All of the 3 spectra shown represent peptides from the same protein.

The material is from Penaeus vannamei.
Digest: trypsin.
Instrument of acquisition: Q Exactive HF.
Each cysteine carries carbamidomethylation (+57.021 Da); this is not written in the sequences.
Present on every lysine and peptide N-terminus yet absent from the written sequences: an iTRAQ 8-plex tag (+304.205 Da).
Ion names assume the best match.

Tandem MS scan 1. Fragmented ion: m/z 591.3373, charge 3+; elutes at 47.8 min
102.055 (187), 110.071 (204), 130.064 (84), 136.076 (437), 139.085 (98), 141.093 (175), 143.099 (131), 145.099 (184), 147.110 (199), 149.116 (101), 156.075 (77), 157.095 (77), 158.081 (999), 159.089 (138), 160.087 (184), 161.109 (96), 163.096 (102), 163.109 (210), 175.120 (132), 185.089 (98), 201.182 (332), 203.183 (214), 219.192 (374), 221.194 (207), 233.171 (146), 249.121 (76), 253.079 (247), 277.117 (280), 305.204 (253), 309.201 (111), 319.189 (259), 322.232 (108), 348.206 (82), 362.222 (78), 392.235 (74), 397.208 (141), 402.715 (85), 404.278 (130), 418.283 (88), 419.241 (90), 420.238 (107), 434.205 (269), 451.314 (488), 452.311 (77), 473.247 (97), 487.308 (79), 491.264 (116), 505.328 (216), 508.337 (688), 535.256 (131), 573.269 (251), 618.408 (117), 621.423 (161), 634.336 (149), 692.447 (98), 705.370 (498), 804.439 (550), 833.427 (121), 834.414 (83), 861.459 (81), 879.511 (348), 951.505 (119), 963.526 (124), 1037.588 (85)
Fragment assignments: 102.055 -> E immonium, 420.238 -> b1, 451.314 -> y1, 508.337 -> y2, 535.256 -> b2, 621.423 -> y3, 634.336 -> b3, 705.370 -> b4, 804.439 -> b5, 951.505 -> b6
Plausible peptides:
1. DDVAVFEALGK: confident, 99%

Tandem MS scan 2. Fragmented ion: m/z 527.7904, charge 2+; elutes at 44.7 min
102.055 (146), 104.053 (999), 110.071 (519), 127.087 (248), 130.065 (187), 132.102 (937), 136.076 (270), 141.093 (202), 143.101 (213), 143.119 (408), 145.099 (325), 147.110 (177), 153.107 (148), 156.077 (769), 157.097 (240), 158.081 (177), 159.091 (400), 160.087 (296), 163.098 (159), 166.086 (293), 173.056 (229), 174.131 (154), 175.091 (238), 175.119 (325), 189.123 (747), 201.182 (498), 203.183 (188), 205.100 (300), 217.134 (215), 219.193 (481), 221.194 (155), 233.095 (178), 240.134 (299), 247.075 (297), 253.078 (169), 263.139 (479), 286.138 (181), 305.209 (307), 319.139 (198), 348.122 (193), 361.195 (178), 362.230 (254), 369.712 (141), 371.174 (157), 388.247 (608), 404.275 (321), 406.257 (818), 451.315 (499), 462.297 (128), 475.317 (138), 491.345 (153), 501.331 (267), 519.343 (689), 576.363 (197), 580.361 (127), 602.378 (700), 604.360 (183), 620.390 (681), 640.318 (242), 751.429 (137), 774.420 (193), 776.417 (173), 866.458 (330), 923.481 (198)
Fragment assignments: 104.053 -> M immonium, 132.102 -> y1, 189.123 -> y2, 286.138 -> y3-H2O, 348.122 -> internal TMD, 406.257 -> b1, 491.345 -> a2, 501.331 -> b2-H2O, 519.343 -> b2, 602.378 -> b3-H2O, 620.390 -> b3, 751.429 -> b4, 866.458 -> b5, 923.481 -> b6
Plausible peptides:
1. TITMDGL: confident, 98%

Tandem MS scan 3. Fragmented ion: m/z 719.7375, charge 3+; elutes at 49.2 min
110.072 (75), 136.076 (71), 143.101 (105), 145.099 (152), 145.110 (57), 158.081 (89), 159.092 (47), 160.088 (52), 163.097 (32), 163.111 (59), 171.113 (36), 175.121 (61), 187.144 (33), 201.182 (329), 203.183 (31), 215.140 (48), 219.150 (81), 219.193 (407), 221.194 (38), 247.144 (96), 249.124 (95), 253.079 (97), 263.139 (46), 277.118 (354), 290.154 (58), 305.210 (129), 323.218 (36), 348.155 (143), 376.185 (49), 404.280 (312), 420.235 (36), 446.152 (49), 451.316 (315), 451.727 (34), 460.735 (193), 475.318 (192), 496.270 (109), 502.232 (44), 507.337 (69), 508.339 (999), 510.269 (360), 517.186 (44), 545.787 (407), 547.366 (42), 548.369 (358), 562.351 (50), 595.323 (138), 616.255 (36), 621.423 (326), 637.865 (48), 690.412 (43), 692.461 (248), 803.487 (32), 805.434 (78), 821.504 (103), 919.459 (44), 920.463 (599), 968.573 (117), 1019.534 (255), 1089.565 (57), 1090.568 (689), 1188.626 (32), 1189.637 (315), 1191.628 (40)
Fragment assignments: 171.113 -> internal VA, 219.150 -> internal VF-CO, 247.144 -> internal VF, 249.124 -> internal FE-CO, 277.118 -> internal FE, 305.210 -> whole tag, 348.155 -> internal FEA, 376.185 -> internal VFE, 404.280 -> b1, 446.152 -> internal SQDD, 451.316 -> y1, 475.318 -> b2, 508.339 -> y2, 562.351 -> b3, 621.423 -> y3, 690.412 -> b4, 692.461 -> y4, 803.487 -> y5-H2O, 805.434 -> b5, 821.504 -> y5, 920.463 -> b6, 968.573 -> y6, 1019.534 -> b7, 1090.568 -> b8, 1189.637 -> b9
Plausible peptides:
1. VASQDDVAVFEALGK: confident, 99%

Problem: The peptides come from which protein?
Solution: Elongation factor 1-beta (C7M84_016369, A0A3R7Q0U5).

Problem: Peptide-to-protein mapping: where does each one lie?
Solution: VASQDDVAVFEALGK (30-44), DDVAVFEALGK (34-44), TITMDGL (158-164).

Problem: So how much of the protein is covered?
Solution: Residue count: 22 covered of 219 total (10%).